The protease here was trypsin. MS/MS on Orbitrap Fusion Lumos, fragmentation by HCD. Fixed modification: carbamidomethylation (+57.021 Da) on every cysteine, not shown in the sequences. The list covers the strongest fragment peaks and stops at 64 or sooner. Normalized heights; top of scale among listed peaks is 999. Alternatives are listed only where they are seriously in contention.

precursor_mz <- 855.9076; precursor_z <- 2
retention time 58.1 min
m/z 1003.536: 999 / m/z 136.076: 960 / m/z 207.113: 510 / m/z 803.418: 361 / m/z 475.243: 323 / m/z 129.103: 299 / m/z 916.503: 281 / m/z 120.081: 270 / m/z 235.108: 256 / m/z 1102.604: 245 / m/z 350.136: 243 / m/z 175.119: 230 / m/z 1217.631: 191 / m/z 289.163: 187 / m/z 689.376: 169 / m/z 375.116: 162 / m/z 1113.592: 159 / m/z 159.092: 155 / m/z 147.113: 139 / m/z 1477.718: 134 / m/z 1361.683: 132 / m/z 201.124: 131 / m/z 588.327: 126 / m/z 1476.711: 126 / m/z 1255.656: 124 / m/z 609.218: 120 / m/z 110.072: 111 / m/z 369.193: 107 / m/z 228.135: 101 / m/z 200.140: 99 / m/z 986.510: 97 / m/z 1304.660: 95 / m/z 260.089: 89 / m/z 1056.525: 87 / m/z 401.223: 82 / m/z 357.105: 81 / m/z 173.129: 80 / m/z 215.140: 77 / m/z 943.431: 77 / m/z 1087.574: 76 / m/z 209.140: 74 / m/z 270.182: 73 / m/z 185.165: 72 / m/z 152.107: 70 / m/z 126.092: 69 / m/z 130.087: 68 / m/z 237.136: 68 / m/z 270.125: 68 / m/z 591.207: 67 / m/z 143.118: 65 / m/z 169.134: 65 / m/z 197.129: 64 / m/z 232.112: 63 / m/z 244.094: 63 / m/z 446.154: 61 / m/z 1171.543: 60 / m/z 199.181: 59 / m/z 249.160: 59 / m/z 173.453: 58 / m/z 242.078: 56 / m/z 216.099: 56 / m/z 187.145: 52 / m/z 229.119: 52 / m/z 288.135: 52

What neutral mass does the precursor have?
Mass (neutral) 1709.801 Da, computed as (m/z − 1.00728) × 2.

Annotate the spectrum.
  136.076 imm. Y
  159.092 imm. W
  173.129 int SL-CO
  175.119 y1+
  187.145 int TL-CO
  197.129 int TL-H2O
  200.140 int LN-CO
  201.124 int SL
  207.113 a2+
  215.140 int TL
  216.099 int NT
  228.135 int LN
  235.108 b2+
  242.078 int DGS-H2O
  244.094 int ADG
  260.089 int DGS
  289.163 y2+
  350.136 b3+
  375.116 int DGSD
  475.243 y3+
  588.327 y4+
  591.207 b6-H2O+
  609.218 b6+
  689.376 y5+
  803.418 y6+
  916.503 y7+
  986.510 y8-NH3+
  1003.536 y8+
  1102.604 y9+
  1217.631 y10+
  1304.660 y11+
  1361.683 y12+
  1476.711 y13+
  1477.718 y13+ isotope

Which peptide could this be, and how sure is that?
#1 YADGSDVSLNTLWNR (high)